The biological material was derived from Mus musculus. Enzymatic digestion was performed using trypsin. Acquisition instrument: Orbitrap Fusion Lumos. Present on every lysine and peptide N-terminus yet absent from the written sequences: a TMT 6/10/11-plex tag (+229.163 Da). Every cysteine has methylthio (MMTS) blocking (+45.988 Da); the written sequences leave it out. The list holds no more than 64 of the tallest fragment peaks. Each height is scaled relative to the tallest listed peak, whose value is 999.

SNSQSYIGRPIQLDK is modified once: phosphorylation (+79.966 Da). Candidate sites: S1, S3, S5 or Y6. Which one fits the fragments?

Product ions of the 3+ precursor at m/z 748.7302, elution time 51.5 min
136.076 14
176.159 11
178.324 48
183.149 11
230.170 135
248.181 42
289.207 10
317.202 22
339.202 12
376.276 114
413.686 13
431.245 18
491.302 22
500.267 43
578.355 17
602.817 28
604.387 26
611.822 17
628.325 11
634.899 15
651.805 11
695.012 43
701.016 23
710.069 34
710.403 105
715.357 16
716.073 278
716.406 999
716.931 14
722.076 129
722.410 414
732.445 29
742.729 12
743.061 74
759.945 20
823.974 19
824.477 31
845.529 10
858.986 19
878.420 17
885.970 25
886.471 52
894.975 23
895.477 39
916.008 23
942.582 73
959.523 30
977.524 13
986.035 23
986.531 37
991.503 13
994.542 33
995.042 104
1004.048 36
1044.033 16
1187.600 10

With the modification on S3 there is a fit to b(1) at 317.202 and b(2) at 431.245; with it on S1 there is not. The site that agrees with y(11)(2+) at 759.945 and y(12)(2+) at 823.974 is S3 and not S5. Ion(s) y(11)(2+) at 759.945 and y(12)(2+) at 823.974: match for S3, no match for Y6. It is on S3, making the peptide SNS(+79.97)QSYIGRPIQLDK.

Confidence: near certain
Assignments:
376.276	y(1)
491.302	y(2)
604.387	y(3)
732.445	y(4)
845.529	y(5)
942.582	y(6)
578.355	y(8)(2+)
634.899	y(9)(2+)
759.945	y(11)(2+)
823.974	y(12)(2+)
317.202	b(1)
431.245	b(2)
651.805	b(9)(2+)
500.267	b(3)-H3PO4
628.325	b(4)-H3PO4
715.357	b(5)-H3PO4
878.420	b(6)-H3PO4
991.503	b(7)-H3PO4
602.817	b(9)-H3PO4(2+)
885.970	b(14)-H3PO4(2+)
289.207	a(1)
716.073	p-H3PO4(3+)
742.729	p-H2O(3+)
743.061	p-NH3(3+)
339.202	int(PIQ)
136.076	imm Y
230.170	tag ion
824.477	y(12)(2+) iso1
886.471	b(14)-H3PO4(2+) iso1